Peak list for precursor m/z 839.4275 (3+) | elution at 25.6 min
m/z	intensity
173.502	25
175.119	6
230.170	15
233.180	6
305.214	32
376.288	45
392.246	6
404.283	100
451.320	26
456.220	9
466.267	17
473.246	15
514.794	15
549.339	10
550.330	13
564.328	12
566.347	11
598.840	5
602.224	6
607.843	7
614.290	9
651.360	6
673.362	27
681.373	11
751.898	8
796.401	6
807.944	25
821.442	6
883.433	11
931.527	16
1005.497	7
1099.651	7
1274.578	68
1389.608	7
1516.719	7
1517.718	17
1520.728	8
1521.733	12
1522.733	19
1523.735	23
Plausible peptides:
1. (tmtpro)-RSPATNPVSSSGGMSDDDK(tmtpro): 90%
Mods: a TMTpro tag on the N-terminus and a TMTpro tag on K19
Matched intensity: 28%
Assigned peaks: 451.320 y1, 566.347 y2, 681.373 y3, 796.401 y4, 883.433 y5, 1389.608 y11, 931.527 b6, 466.267 b6++, 514.794 b7++, 564.328 b8++, 607.843 b9++, 651.360 b10++, 751.898 b13++, 598.840 b9-H2O++, 305.214 whole tag

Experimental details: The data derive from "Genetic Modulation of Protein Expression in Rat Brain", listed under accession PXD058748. Sample source (organism): Rattus norvegicus. Experimental condition: material: whole brain. Proteolytic enzyme: trypsin. Instrument: Orbitrap Fusion; fragmentation: HCD.